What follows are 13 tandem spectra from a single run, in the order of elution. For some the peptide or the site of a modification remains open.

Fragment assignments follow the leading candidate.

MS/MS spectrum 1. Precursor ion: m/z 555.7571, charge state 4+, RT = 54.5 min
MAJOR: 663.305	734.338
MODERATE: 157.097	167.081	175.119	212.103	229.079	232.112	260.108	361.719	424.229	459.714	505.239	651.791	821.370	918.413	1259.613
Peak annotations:
y1 +R 175.119
y4 +SQD 505.239
y6 +GT 663.305
y7 +A 734.338
y8 +S 821.370
y9 +P 918.413
y9 2+ 459.714
b4 424.229
b12 2+ 651.791
internal-PN 212.103
Putative peptide: KASHAVSKS(+79.97)DPNPSAGTSQDR
Reliability: low
Alternatives: KASHAVS(+79.97)KSDPNPSAGTSQDR, low; KAS(+79.97)HAVSKSDPNPSAGTSQDR, very low
Precursor neutral mass: 2218.999 Da

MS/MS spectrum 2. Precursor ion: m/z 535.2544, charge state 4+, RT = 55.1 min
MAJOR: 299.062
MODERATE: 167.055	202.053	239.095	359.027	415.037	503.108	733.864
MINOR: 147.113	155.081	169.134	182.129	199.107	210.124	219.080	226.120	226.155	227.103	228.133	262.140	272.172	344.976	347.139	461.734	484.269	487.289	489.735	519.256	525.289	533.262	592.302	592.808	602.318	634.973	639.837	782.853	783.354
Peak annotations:
y1 +K 147.113
y2 +D 262.140
y4 +PK 487.289
y8 2+ 489.735
y9 2+ +S 533.262
y14 2+ 782.853
b2 +AM(+15.99) 219.080
b3 +Q 347.139
y9-H3PO4 2+ 484.269
y11-H3PO4 2+ 592.302
b2-CH4SO 155.081
b14-H2O 2+ 733.864
p-CH4SO 4+ 519.256
y11-H3PO4 2+ 13C 592.808
y14 2+ 13C 783.354
Putative peptide: AM(+15.99)QVKPADTDSRPAS(+79.97)PKDK
Reliability: fairly high
Alternatives: AM(+15.99)QVKPADTDS(+79.97)RPASPKDK, very low
Matched intensity: 23% | Precursor neutral mass: 2136.988 Da

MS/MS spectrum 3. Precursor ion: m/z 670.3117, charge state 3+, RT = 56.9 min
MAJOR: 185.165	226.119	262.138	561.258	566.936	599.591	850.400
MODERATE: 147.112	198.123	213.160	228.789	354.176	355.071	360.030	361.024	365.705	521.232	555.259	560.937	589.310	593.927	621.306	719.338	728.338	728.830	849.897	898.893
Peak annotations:
y1 +K 147.112
y2 +D 262.138
y6 2+ 365.705
y9 2+ +SGS(+79.97) 521.232
y16 2+ 898.893
y16 3+ 599.591
b2 +VL 213.160
y16-H3PO4 2+ 849.897
a2 185.165
internal-PQQ 354.176
y16-H3PO4 2+ 13C 850.400
Putative peptide: VLPQQEASDSGS(+79.97)PKKDDK
Reliability: low
Alternatives: VLPQQEASDS(+79.97)GSPKKDDK, very low
Precursor neutral mass: 2007.913 Da

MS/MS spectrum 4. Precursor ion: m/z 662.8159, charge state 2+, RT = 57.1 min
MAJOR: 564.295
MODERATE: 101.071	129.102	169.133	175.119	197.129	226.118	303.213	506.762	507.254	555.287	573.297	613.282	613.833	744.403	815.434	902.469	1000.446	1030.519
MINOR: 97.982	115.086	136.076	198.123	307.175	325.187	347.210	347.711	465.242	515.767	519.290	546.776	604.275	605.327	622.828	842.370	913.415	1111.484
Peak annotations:
y1 +R 175.119
y2 +K 303.213
y4 +SE 519.290
y7 +GS(+79.97)V 842.370
y8 +A 913.415
y9 +S 1000.446
y11 2+ +PQ 613.282
b2 +VP 197.129
b3 +Q 325.187
y7-H3PO4 744.403
y8-H3PO4 815.434
y9-H3PO4 902.469
y10-H3PO4 1030.519
y10-NH3 1111.484
y10-H3PO4 2+ 515.767
y11-H3PO4 2+ 564.295
y11-H2O 2+ 604.275
b3-H2O 307.175
b5-H2O 465.242
a2 169.133
p-H3PO4 2+ 613.833
internal-PQ-CO 198.123
internal-PQ 226.118
imm. Q 101.071
Putative peptide: VPQSAGS(+79.97)VSEKR
Reliability: fairly high
Matched intensity: 82% | Precursor neutral mass: 1323.617 Da

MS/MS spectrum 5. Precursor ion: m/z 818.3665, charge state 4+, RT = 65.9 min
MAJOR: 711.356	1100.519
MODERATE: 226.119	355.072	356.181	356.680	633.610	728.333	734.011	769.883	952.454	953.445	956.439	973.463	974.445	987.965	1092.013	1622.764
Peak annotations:
y6 711.356
y6 2+ 356.181
y18 2+ 952.454
y19 2+ +A 987.965
y21 2+ +PQ 1100.519
y21 3+ 734.011
y21-NH3 2+ 1092.013
b10-H3PO4 973.463
internal-PQ 226.119
Putative peptide: TVS(+79.97)NSSTSNIPQASASDSKESNTSVPHSSQR
Reliability: very low
Alternatives: TVSNS(+79.97)STSNIPQASASDSKESNTSVPHSSQR, very low; TVSNSS(+79.97)TSNIPQASASDSKESNTSVPHSSQR, very low; TVSNSSTS(+79.97)NIPQASASDSKESNTSVPHSSQR, very low
Precursor neutral mass: 3269.437 Da

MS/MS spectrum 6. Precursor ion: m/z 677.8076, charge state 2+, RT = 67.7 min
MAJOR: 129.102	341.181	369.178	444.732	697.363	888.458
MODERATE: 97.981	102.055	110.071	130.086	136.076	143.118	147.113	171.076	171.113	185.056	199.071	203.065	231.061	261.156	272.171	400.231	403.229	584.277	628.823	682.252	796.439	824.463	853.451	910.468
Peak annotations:
y1 +K 147.113
y2 +N 261.156
y4 +AA 403.229
y8 888.458
y8 2+ 444.732
b2 +AV 171.113
y1-H2O 129.102
y1-NH3 130.086
y8-CH4SO 824.463
b4-H3PO4 369.178
a2 143.118
p-H3PO4 2+ 628.823
imm. E 102.055
Putative peptide: AVS(+79.97)EPM(+15.99)IQAANK
Reliability: fairly high
Matched intensity: 48% | Precursor neutral mass: 1353.601 Da

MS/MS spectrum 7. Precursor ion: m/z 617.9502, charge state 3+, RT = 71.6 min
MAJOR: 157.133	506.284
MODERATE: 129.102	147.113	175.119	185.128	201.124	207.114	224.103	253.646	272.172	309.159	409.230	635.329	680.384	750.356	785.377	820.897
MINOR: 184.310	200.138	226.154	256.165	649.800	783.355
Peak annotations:
y1 +R 175.119
y3 +PH 409.230
y4 +P 506.284
y4 2+ 253.646
y5 +E 635.329
y6 +D 750.356
b2 +LA 185.128
b3 +A 256.165
y5-H2O 2+ 309.159
y11-H3PO4 2+ 649.800
y14-H3PO4 2+ 785.377
y15-H3PO4 2+ 820.897
a2 157.133
internal-LS 201.124
Putative peptide: LAALSHDNS(+79.97)IDEPPHR
Reliability: medium
Alternatives: LAALS(+79.97)HDNSIDEPPHR, very low
Precursor neutral mass: 1850.829 Da

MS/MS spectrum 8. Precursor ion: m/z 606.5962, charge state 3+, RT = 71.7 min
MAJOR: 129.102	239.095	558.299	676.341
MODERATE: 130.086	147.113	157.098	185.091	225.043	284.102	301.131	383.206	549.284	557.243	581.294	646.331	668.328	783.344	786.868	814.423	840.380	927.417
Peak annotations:
y1 +K 147.113
y5 581.294
y6 +S 668.328
y7 +D 783.344
y8 +G 840.380
y9 +S 927.417
y1-H2O 129.102
y1-NH3 130.086
y15-H3PO4 2+ 786.868
internal-RPE 383.206
Putative peptide: FPRPES(+79.97)PSGDSPSYSK
Reliability: fairly high
Matched intensity: 40% | Precursor neutral mass: 1816.767 Da

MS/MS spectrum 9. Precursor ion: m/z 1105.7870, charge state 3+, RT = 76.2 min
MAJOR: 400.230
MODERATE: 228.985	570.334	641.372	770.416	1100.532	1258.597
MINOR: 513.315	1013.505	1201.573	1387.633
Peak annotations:
y3 +PQR 400.230
y4 +L 513.315
y5 +G 570.334
y6 +A 641.372
y7 +E 770.416
y9 +NE 1013.505
y10 +S 1100.532
y11 +T 1201.573
y12 +G 1258.597
y13 +E 1387.633
Putative peptide: S(+79.97)VKPDM(+15.99)DEEISDNENEEGTSNEEAGLPQR
Reliability: low
Alternatives: SVKPDM(+15.99)DEEIS(+79.97)DNENEEGTSNEEAGLPQR, very low
Precursor neutral mass: 3314.339 Da

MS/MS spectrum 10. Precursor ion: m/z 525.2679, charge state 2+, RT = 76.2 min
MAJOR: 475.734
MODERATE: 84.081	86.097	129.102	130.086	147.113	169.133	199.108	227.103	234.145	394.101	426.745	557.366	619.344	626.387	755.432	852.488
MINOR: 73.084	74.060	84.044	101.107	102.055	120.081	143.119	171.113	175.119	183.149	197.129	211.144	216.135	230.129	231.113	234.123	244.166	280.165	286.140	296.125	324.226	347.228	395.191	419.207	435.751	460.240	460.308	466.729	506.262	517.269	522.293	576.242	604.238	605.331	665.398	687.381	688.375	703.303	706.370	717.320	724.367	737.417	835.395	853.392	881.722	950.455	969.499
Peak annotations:
y1 +K 147.113
y2 +S 234.145
y3 +L 347.228
y4 +L 460.308
y5 +P 557.366
y6 +S(+79.97) 724.367
y8 +PE 950.455
y8 2+ 475.734
b2 +VP 197.129
b6 703.303
y1-H2O 129.102
y1-NH3 130.086
y2-H2O 216.135
y6-H3PO4 626.387
y7-H3PO4 755.432
y7-H2O 835.395
y8-H3PO4 852.488
y8-H3PO4 2+ 426.745
y8-H2O 2+ 466.729
b4-H3PO4 395.191
b6-H3PO4 605.331
a2 169.133
internal-PL-CO 183.149
internal-PE-CO 199.108
internal-PL 211.144
internal-PE 227.103
internal-PLL 324.226
internal-PES(+79.97) 394.101
internal-PES(+79.97)PL 604.238
internal-PES(+79.97)PLL 717.320
imm. E-H2O 84.044
imm. K-NH3 84.081
imm. L/I 86.097
imm. K 101.107
imm. E 102.055
Putative peptide: VPES(+79.97)PLLSK
Reliability: high
Matched intensity: 84% | Precursor neutral mass: 1048.521 Da

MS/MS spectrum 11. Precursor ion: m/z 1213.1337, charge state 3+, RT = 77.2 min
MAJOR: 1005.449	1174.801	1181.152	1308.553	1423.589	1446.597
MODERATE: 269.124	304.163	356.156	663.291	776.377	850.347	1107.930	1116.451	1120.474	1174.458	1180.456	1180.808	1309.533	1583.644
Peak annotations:
y2 +ER 304.163
y5 +TEE 663.291
y6 +L 776.377
y8 +ND 1005.449
y9 +D 1120.474
y11 +ST 1308.553
y12 +D 1423.589
b17 1446.597
b18 +H 1583.644
b23 2+ 1107.930
b5-H2O 356.156
b24-H3PO4 2+ 1116.451
p-H3PO4 3+ 1180.456
Putative peptide: SSAGAGGGGGC(+57.02)VADRGEHDSS(+79.97)FDDSTDNDLTEEER
Reliability: very low
Alternatives: SSAGAGGGGGC(+57.02)VADRGEHDS(+79.97)SFDDSTDNDLTEEER, very low; S(+79.97)SAGAGGGGGC(+57.02)VADRGEHDSSFDDSTDNDLTEEER, very low; SS(+79.97)AGAGGGGGC(+57.02)VADRGEHDSSFDDSTDNDLTEEER, very low
Precursor neutral mass: 3636.379 Da

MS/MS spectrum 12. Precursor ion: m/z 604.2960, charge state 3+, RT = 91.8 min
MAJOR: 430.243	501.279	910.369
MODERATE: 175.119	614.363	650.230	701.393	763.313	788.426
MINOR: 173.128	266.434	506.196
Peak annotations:
y1 +R 175.119
y4 +PGT 430.243
y5 +A 501.279
y6 +L 614.363
y7 +S 701.393
y8 +S 788.426
b7 910.369
b5-H2O 650.230
b6-H2O 763.313
Putative peptide: RES(+79.97)QSIELSSLAPGTR
Reliability: medium
Alternatives: RESQS(+79.97)IELSSLAPGTR, very low
Precursor neutral mass: 1809.866 Da

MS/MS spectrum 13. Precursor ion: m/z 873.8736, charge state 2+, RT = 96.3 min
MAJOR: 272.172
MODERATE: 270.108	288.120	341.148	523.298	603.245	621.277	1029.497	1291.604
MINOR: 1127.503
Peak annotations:
y2 +PR 272.172
y5 +PAT(+79.97) 621.277
b3 +ADT 288.120
y5-H3PO4 523.298
y9-H3PO4 1029.497
b3-H2O 270.108
b4-H2O 341.148
b6-NH3 603.245
Putative peptide: ADTAFNFEETPAT(+79.97)PR
Reliability: fairly high
Matched intensity: 92% | Precursor neutral mass: 1745.733 Da

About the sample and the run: The sample originates from Caenorhabditis elegans. Young adult worms sonicated in PTS buffer; biotinylated proteins enriched on streptavidin agarose; reduced, alkylated, trypsin digested, detergent removed, C18 desalted. Proteins were digested with trypsin. Fragmentation: HCD; instrument: Q Exactive HF.